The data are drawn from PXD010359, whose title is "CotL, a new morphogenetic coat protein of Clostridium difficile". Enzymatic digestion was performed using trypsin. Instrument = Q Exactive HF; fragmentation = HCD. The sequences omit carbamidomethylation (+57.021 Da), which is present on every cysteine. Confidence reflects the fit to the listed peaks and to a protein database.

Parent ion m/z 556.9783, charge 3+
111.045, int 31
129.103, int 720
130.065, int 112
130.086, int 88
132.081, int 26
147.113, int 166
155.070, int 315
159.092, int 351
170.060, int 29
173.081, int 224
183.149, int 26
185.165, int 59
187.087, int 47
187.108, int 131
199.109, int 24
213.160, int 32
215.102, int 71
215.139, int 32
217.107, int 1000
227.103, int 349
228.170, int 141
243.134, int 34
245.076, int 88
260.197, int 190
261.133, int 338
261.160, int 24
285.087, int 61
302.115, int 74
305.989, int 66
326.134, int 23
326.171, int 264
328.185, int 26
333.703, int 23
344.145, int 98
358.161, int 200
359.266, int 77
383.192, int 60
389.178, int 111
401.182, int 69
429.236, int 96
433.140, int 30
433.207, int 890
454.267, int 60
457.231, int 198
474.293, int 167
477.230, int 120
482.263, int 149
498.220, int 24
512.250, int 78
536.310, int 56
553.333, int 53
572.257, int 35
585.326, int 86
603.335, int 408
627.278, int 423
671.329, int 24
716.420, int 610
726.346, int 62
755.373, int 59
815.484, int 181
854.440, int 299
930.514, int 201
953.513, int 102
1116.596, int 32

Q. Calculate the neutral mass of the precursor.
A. Multiplying (m/z − 1.00728) by 3 gives a neutral mass of 1667.913 Da.

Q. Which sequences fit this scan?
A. VKPEVWDVLEDVIK (very high, 99%)

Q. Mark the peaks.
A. 129.103 = y1-H2O; 130.086 = y1-NH3; 147.113 = y1; 159.092 = imm W; 228.170 = b2; 260.197 = y2; 326.134 = int(EDV-H2O); 326.171 = int(PEV); 328.185 = int(DVL); 344.145 = int(EDV); 358.161 = int(LED); 359.266 = y3; 401.182 = int(VWD); 454.267 = b4; 457.231 = int(DVLE); 474.293 = y4; 512.250 = int(PEVW); 536.310 = b5-NH3; 553.333 = b5; 585.326 = y5-H2O; 603.335 = y5; 627.278 = int(PEVWD); 716.420 = y6; 726.346 = int(PEVWDV); 815.484 = y7; 854.440 = b7; 930.514 = y8; 953.513 = b8; 1116.596 = y9

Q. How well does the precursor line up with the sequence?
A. Referenced to the computed m/z of 556.9784, the error is -0.2 ppm.

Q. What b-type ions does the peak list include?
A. b2, b4, b5, b7 and b8.

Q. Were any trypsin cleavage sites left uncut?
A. Zero.